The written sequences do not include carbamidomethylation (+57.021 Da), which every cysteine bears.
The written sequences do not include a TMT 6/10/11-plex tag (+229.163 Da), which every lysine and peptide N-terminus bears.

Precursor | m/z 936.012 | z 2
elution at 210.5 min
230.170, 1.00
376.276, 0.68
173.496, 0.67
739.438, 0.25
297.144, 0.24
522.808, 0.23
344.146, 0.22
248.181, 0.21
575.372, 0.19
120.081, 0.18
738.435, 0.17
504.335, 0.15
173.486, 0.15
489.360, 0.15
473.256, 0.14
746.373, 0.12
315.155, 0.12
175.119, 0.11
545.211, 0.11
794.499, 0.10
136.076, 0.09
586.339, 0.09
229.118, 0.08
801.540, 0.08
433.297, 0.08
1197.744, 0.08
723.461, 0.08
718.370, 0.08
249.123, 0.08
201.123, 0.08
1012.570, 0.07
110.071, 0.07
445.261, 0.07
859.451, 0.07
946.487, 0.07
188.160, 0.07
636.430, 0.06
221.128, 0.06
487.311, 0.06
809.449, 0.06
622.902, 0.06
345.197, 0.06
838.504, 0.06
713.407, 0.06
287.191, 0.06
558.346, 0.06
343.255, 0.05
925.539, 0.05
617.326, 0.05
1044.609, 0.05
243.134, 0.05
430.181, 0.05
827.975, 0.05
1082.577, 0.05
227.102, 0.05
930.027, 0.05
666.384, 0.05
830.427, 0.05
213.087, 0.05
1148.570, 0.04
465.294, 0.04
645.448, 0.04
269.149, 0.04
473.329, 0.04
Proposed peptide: GGELCLSMASFLK
Conf.: 99%
Calculated monoisotopic mass: 1870.0098 Da
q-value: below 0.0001
Neutral mass: 1870.009 Da
Order not fixed by the main ion series: G2-E3
Explained peaks:
y1 +K: 376.28
y2 +L: 489.36
y3 +F: 636.43
y4 +S: 723.46
y5 +A: 794.50
y6 +M: 925.54
y7 +S: 1012.57
b1 +G: 287.19
b3 +GE: 473.26
b4 +L: 586.34
b5 +C: 746.37
b6 +L: 859.45
b7 +S: 946.49
b9 +MA: 1148.57
a3: 445.26
a4: 558.35
F immonium: 120.08
intact tag: 230.17

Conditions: Taxonomy: Sus scrofa domesticus. Sample conditions: strain: Large White; material: myocardial tissue. The sample was digested using trypsin. Mass spectrometer Orbitrap Fusion, fragmentation HCD.